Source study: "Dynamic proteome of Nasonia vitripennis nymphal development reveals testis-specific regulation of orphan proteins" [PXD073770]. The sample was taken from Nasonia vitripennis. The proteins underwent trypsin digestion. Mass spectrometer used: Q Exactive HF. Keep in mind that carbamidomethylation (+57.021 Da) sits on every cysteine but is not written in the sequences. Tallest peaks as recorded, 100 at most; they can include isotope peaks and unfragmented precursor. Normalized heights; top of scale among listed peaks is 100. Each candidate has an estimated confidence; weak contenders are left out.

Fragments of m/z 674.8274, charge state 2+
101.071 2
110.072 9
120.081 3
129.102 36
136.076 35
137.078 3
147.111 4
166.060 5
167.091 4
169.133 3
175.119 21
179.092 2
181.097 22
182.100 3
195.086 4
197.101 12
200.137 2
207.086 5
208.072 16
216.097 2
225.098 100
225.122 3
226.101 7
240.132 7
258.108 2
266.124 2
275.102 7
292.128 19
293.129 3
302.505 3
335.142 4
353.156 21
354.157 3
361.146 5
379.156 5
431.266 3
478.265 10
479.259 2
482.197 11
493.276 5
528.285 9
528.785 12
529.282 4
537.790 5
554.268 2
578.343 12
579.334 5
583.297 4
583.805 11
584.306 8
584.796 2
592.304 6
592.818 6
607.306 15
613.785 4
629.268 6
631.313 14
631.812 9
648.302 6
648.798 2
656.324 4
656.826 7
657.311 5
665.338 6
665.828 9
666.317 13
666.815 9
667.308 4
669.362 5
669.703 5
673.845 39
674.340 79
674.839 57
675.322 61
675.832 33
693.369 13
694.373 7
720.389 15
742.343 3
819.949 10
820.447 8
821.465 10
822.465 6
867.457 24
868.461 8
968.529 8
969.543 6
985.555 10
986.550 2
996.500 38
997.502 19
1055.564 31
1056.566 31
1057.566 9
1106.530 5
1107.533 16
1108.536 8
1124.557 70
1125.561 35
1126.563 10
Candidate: SHQEFIETTTR - firm
Modified residues: none | Molecular formula: C57H89N17O21 | Mass error: -1.2 ppm | Intensity explained: 41% | Bond coverage: 8 of 10 | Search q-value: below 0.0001 | Source protein: Isoleucine--tRNA ligase, cytoplasmic (100119155, A0A7M7GD49) | Location: 1032-1042 | Stretches of unproven order: none
Peak assignments: b(2) at 225.10, y(9) at 1124.56, y(8) at 996.50, y(9) 13C at 1125.56, y(7) at 867.46, y(1) at 175.12, b(3) at 353.16, y(8) 13C at 997.50, y(9)-NH3 at 1107.53, y(6) at 720.39, y(5) at 607.31, y(10) 2+ at 631.31, parent-NH3 2+ at 666.32, a(2) at 197.10, b(4) at 482.20, y(9) 13C2 at 1126.56, y(4) at 478.27, parent-NH3 2+ 13C at 666.82, parent-H2O 2+ at 665.83, immonium H at 110.07, y(10) 2+ 13C at 631.81, y(7) 13C at 868.46, y(9)-NH3 13C at 1108.54, b(2) 13C at 226.10, b(5) at 629.27, b(2)-H2O at 207.09, b(3) 13C at 354.16, immonium F at 120.08, immonium Q at 101.07, internal HQ at 266.12, internal QE at 258.11, y(9)-NH3 2+ at 554.27
Another precursor seems to contribute: YQSFKDFQKR (2+), giving b(2) at 292.13, y(4) at 578.34, y(5) at 693.37, y(6) at 821.47, y(7) at 968.53, y(8) at 1055.56